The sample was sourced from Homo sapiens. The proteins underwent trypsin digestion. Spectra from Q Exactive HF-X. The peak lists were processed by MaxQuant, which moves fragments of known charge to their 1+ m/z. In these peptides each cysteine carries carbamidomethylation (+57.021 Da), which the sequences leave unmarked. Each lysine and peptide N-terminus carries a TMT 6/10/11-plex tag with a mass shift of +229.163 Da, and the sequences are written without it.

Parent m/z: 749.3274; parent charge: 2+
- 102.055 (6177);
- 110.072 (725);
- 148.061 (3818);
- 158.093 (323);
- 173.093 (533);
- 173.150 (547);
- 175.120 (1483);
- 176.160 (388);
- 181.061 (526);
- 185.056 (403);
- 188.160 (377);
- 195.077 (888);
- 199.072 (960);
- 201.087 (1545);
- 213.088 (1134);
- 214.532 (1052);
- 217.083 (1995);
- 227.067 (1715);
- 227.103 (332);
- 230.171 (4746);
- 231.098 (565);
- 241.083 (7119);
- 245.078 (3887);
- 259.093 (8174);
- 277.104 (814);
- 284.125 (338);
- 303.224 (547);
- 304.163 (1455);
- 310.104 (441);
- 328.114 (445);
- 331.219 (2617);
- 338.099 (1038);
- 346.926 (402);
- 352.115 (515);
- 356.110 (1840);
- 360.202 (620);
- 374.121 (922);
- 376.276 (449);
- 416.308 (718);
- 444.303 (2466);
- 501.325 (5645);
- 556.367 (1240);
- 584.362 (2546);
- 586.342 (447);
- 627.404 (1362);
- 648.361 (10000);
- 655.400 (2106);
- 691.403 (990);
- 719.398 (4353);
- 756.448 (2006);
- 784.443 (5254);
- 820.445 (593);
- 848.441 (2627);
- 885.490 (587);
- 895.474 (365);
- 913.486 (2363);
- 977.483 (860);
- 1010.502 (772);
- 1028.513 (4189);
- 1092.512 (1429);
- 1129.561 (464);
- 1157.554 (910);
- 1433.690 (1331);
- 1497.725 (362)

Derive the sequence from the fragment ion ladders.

The 2+ precursor at m/z 749.3274 corresponds to a neutral mass of 1496.640 Da.

The b series is read from the N-terminus and starts from a proton (1.007):
b1 331.219: +330.212 = T with the terminal +229.16
b2 444.303: +113.084 = L/I
b3 501.325: +57.022 = G
b4 648.361: +147.036 = M(+15.99)
b5 719.398: +71.037 = A
b6 848.441: +129.043 = E
b7 977.483: +129.042 = E
b8 1092.512: +115.029 = D
How far from the last b ion to MH+ minus water? 387.12 = an unresolved gap

Partial sequence: TLGM[Oxidation]AEED<387.12>. L = Leu or Ile.

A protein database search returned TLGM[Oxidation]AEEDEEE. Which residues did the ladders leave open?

387.12 Da is EEE, whose residues add up to 387.128.
Peptide mass: 1496.639 Da (calculated).

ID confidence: 99%
Peak annotations: 148.061 = y1+, 277.104 = y2+, 331.219 = b1+, 444.303 = b2+, 501.325 = b3+, 648.361 = b4+, 719.398 = b5+, 848.441 = b6+, 977.483 = b7+, 1092.512 = b8+, 259.093 = y2-H2O+, 584.362 = b4-CH4SO+, 655.400 = b5-CH4SO+, 784.443 = b6-CH4SO+, 913.486 = b7-CH4SO+, 1028.513 = b8-CH4SO+, 1157.554 = b9-CH4SO+, 303.224 = a1+, 416.308 = a2+, 691.403 = a5+, 820.445 = a6+, 356.110 = internal EED-H2O, 374.121 = internal EED, 102.055 = imm E, 230.171 = cleaved tag